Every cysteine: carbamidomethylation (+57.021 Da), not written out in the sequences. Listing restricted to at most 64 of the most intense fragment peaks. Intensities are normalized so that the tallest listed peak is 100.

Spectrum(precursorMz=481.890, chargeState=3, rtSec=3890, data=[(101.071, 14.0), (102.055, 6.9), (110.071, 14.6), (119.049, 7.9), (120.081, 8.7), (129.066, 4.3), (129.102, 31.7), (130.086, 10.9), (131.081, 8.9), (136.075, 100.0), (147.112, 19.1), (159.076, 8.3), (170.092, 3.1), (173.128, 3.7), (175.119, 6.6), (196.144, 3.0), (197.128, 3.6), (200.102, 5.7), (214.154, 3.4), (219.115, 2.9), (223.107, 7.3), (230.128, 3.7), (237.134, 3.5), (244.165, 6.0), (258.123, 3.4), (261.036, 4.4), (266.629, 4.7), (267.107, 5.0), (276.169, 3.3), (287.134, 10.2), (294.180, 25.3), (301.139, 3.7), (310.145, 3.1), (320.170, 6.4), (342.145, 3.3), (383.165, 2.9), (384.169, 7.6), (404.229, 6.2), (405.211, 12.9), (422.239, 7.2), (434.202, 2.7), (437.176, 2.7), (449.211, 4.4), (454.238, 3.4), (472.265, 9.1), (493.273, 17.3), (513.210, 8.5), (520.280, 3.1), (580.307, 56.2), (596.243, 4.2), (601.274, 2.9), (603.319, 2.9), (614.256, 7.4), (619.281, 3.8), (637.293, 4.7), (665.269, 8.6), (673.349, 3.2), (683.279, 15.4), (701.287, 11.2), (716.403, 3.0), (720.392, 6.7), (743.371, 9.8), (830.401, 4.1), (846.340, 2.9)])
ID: M[+15.9949]VHETSYSAQFK
Confidence: 99%
Modifications: oxidation on M1; Theoretical neutral mass: 1442.6500 Da; Share of listed intensity explained: 79%; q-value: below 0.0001; Neutral mass: 1442.648 Da
Labelled peaks: imm(Q) 101.071, imm(E) 102.055, imm(H) 110.071, imm(F) 120.081, y1-H2O 129.102, y1-NH3 130.086, int. SA-CO 131.081, imm(Y) 136.075, y1 147.112, int. SA 159.076, int. AQ 200.102, a2 219.115, int. VH 237.134, int. HE 267.107, y2-H2O 276.169, int. SAQ 287.134, y2 294.180, b3-CH4SO 320.170, b6-H2O²⁺ 342.145, b3 384.169, y3-H2O 404.229, y3-NH3 405.211, y3 422.239, int. SAQF 434.202, b4-CH4SO 449.211, y4 493.273, b4 513.210, y5 580.307, b5-H2O 596.243, b5 614.256, b6-CH4SO 637.293, b6-H2O 683.279, b6 701.287, y6 743.371, y7 830.401, b7-H2O 846.340

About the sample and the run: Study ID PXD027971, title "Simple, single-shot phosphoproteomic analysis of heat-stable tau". The study covers Macaca mulatta and Rattus norvegicus. The sample: material: dorsolateral prefrontal cortex; time: 15.5 years of age; age group: young; extract: heat-stable fraction, total lysate (unenriched). Protein digestion was performed with trypsin. Instrument used: Q Exactive.